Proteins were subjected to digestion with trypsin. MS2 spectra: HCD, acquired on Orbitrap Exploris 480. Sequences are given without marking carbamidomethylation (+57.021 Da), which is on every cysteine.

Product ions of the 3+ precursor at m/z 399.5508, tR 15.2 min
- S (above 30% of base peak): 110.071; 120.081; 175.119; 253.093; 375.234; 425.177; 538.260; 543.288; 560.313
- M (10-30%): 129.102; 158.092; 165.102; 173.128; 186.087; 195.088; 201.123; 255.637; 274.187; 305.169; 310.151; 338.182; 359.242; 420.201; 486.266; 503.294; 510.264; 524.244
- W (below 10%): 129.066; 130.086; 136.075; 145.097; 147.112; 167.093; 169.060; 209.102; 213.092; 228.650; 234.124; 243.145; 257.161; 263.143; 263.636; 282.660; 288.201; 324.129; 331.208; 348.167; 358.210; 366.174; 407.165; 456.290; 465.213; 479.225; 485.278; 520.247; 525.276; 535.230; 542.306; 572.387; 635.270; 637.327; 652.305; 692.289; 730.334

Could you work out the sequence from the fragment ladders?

Given a precursor m/z of 399.5508 and a charge of 3+, the neutral mass equals 1195.631 Da.

Reading from the C-terminal end, the y series starts at water plus a proton (19.018):
y1 175.119: +156.101 = R
y2 274.187: +99.068 = V
y3 375.234: +101.047 = T
y4 503.294: +128.060 = Q
y5 560.313: +57.019 = G
Subtracting the last y ion from MH+: 636.32 = a gap, not read here

Reading the b ions from the N-terminus, with a proton (1.007) as the start:
b? 310.151: +309.144 = a gap, not read here
b? 425.177: +115.026 = D
b? 538.260: +113.083 = L/I
b? 637.327: +99.067 = V

Sequence with mass gaps: [gap 309.144]DLVGQTVR. Any L could be I.

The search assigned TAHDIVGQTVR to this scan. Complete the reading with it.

The gap of 309.144 is TAH, calculated 309.144.
Peptide mass: 1195.631 Da (calculated).

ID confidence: secure, 99%
Peak assignments: b4 = 425.177, y5 = 560.313, y1 = 175.119, y3 = 375.234, b5 = 538.260, y5-NH3 = 543.288, int HD = 253.093, H immonium = 110.071, a5 = 510.264, y4 = 503.294, y2 = 274.187, y4-NH3 = 486.266, b3 = 310.151, int GQ = 186.087, y1-NH3 = 158.092, int TV = 201.123, int TV-CO = 173.128, y5-H2O = 542.306, int AHD = 324.129, y4-H2O++ = 243.145, y2-NH3 = 257.161, int HDI = 366.174, b5-H2O = 520.247, b4-H2O = 407.165, b6 = 637.327, b4++ = 213.092, int AH = 209.102, y3-NH3 = 358.210, a2 = 145.097, y4-H2O = 485.278